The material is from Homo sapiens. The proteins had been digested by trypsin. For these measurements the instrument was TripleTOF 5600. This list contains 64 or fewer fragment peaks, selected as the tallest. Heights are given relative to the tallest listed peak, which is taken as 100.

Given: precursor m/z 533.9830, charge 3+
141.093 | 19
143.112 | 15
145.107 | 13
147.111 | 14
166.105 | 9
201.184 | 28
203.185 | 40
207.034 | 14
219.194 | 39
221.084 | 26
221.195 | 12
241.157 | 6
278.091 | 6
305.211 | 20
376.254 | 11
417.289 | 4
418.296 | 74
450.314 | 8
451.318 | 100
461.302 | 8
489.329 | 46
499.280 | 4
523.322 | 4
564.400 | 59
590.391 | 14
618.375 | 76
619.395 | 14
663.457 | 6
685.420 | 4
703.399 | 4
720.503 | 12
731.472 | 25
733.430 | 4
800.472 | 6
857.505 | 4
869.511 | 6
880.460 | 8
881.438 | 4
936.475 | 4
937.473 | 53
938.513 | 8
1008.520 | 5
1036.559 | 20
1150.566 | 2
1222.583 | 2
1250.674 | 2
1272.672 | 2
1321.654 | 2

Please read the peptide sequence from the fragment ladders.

A neutral mass of 1598.927 Da follows from the precursor at m/z 533.9830 with charge 3+.

Reading the y ions from the C-terminus, with water plus a proton (19.018) as the start:
y1 451.318: +432.300 = K(+304.21)
y2 564.400: +113.082 = L/I
y ion 720.503: +156.103 = a gap that may be R, or G + V (this step gives no order)
End of the y ladder to MH+: 879.43 = residues left unassigned

b-ion series, N-terminus onward, starting at 1.007 (a proton):
b1 418.296: +417.289 = L/I with the terminal +304.21
b2 489.329: +71.033 = A
b3 618.375: +129.046 = E
b4 731.472: +113.097 = L/I
b5 880.460: +148.988 = C(+45.99)
b6 937.473: +57.013 = G
b7 1036.559: +99.086 = V
Remaining mass between the last b ion and MH+ - H2O: 545.36 = a gap that may be K(+304.21) + L/I (this step gives no order)

Peptide match (itraq8)-LAELC(mmts)GVLK(itraq8); calc. mass 1598.935 Da. The ladders do not distinguish L from I.

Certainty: 0.99
Peaks accounted for: 305.21 [whole tag] | 418.30 [b1] | 451.32 [y1] | 489.33 [b2] | 564.40 [y2] | 590.39 [a3] | 618.38 [b3] | 720.50 [y4] | 731.47 [b4] | 800.47 [p++] | 880.46 [b5] | 937.47 [b6] | 1036.56 [b7]